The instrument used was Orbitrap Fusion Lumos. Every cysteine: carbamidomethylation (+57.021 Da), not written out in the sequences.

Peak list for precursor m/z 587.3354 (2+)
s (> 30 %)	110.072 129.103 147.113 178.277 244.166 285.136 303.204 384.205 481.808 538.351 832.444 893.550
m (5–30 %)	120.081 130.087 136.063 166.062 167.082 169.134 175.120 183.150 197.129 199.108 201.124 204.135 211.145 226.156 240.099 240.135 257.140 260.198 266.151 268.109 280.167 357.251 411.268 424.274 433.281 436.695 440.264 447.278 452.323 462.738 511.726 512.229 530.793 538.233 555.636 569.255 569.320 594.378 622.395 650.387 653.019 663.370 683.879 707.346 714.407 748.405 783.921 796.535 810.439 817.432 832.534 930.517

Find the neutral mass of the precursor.
The calculation (m/z − 1.00728) × 2 returns 1172.656 Da.

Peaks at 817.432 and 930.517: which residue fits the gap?
Between the peaks lies a gap of 113.085, matching leucine or isoleucine (L/I), for which the residue mass is 113.084.

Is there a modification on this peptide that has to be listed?
Yes, namely phosphorylation on S3.

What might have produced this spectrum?
- IPS[Phospho]TPKLIPK (0.95)

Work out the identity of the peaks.
538.351 is prec-H3PO4 2+ | 244.166 is y2 | 129.103 is y1-H2O | 147.113 is y1 | 481.808 is y9-H3PO4 2+ | 433.281 is y8-H3PO4 2+ | 357.251 is y3 | 226.156 is y2-H2O | 832.534 is b8-H3PO4 | 130.087 is y1-NH3 | 211.145 is b2 | 183.150 is a2 | 280.167 is b3-H3PO4 | 796.535 is y7 | 817.432 is b7 | 930.517 is b8 | 452.323 is y4-H2O | 530.793 is y9 2+

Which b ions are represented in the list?
b2, b7 and b8.

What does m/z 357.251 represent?
The peak at m/z 357.251 comes from y3, that is, the last 3 residues (IPK), charge 1+.

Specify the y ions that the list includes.
y1, y2, y3, y7 and y9.

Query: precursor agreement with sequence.
We calculate m/z 587.3358, so the error is -0.7 ppm.